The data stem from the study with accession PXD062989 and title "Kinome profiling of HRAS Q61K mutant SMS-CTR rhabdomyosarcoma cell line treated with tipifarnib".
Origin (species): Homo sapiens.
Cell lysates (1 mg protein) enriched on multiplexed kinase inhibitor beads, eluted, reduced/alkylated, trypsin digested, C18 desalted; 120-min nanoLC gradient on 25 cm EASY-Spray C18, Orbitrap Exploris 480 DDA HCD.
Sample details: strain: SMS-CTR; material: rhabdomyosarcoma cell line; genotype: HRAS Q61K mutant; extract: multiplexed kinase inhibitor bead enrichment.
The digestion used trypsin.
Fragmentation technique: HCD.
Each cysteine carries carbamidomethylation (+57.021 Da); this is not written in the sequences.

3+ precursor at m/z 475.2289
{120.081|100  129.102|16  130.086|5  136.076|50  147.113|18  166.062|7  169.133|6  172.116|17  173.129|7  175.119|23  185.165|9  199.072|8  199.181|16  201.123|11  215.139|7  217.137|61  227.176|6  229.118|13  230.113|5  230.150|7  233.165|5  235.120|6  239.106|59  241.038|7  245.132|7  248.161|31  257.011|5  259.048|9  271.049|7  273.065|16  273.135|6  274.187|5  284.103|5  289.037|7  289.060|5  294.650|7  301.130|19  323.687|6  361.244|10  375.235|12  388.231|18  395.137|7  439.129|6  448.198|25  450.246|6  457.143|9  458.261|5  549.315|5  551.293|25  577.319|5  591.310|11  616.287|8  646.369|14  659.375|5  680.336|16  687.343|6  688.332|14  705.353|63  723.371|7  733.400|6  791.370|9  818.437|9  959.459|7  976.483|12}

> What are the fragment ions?
175.119,y1
274.187,y2
388.231,y3
551.293,y4
680.336,y5
976.483,y8
448.198,b3
616.287,b5
791.370,y6-NH3
959.459,y8-NH3
120.081,imm F
136.076,imm Y

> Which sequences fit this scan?
FYHPAQEYNVR 0.99

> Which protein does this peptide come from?
Casein kinase II subunit alpha' (CSNK2A2, P19784), residues 182 to 192.

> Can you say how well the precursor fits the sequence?
Error in ppm: -2.2 (calculated m/z 475.2300).

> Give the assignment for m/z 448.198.
m/z 448.198 is b3: the first 3 residues (FYH), charge 1+.